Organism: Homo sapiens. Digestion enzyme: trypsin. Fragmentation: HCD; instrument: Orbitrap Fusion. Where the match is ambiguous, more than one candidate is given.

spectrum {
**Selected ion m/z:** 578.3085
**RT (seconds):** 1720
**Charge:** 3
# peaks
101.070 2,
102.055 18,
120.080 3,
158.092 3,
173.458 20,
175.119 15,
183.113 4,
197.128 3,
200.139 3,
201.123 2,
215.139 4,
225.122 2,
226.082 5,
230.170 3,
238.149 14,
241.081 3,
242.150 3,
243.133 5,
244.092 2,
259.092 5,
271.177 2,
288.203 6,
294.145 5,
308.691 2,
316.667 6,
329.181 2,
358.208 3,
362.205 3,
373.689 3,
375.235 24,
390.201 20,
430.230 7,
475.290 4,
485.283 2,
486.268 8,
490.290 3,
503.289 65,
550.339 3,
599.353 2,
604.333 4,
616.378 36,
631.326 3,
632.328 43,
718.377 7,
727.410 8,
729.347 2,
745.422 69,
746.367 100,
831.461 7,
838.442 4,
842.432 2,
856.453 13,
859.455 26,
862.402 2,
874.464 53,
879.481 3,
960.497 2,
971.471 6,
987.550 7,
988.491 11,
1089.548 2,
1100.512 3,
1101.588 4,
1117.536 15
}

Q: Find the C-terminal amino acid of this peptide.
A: That is arginine (R).

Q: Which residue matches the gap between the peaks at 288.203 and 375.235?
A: That is a gap of 87.032, so it matches serine (S) (residue mass 87.032).

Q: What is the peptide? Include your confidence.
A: (+229.16)-C(+57.02)IENLEELQSLR 99%

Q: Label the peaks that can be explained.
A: 175.119 [y1] | 288.203 [y2] | 375.235 [y3] | 616.378 [y5] | 308.691 [y5(2+)] | 745.422 [y6] | 874.464 [y7] | 987.550 [y8] | 1101.588 [y9] | 390.201 [b1] | 503.289 [b2] | 632.328 [b3] | 746.367 [b4] | 859.455 [b5] | 988.491 [b6] | 1117.536 [b7] | 158.092 [y1-NH3] | 271.177 [y2-NH3] | 358.208 [y3-NH3] | 485.283 [y4-H2O] | 486.268 [y4-NH3] | 599.353 [y5-NH3] | 727.410 [y6-H2O] | 856.453 [y7-H2O] | 729.347 [b4-NH3] | 842.432 [b5-NH3] | 971.471 [b6-NH3] | 1100.512 [b7-NH3] | 362.205 [a1] | 475.290 [a2] | 604.333 [a3] | 718.377 [a4] | 831.461 [a5] | 960.497 [a6] | 1089.548 [a7] | 183.113 [int(SL-H2O)] | 201.123 [int(SL)] | 215.139 [int(IE-CO)] | 225.122 [int(IE-H2O)] | 226.082 [int(EN-H2O)] | 241.081 [int(EE-H2O)] | 242.150 [int(LQ)] | 243.133 [int(IE)] | 244.092 [int(EN)] | 259.092 [int(EE)] | 329.181 [int(LQS)] | 101.070 [imm. Q] | 102.055 [imm. E] | 230.170 [tag ion]

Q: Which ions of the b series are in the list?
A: b1, b2, b3, b4, b5, b6 and b7.

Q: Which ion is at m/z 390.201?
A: The ion observed at m/z 390.201 is b1. It represents the first residue (C), charge 1+.

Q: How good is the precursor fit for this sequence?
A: Against the calculated m/z of 578.3082, the error is +0.5 ppm.